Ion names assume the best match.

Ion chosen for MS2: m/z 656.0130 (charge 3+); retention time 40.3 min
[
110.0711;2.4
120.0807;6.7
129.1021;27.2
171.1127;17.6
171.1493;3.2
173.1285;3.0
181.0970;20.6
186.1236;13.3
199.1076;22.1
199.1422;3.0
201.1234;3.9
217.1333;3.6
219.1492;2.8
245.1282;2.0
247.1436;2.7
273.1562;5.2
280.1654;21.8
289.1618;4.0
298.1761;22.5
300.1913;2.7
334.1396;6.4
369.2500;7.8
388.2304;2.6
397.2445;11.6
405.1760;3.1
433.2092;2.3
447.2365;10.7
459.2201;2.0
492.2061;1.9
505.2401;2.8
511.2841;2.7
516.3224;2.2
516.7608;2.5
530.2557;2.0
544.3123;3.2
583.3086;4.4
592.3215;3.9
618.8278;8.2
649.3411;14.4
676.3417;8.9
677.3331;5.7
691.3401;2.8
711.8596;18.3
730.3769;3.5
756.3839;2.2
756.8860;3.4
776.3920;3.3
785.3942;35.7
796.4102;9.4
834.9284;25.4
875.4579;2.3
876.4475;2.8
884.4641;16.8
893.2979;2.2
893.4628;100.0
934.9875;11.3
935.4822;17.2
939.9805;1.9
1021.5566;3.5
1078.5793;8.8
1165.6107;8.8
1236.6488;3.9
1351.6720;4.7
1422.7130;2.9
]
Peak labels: 893.4628 = b8, 447.2365 = b8(2+), 796.4102 = b14(2+), 875.4579 = b8-18, 876.4475 = b8-17, 110.0711 = immonium H
Top candidate: DADKHLGRTVNRDIEAR 30%
Neutral mass: 1965.017 Da

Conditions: The material is from Akkermansia muciniphila ATCC BAA-835. Peptides were generated by digestion with trypsin. For these measurements the instrument was Orbitrap Exploris 480 and fragmentation was done by HCD.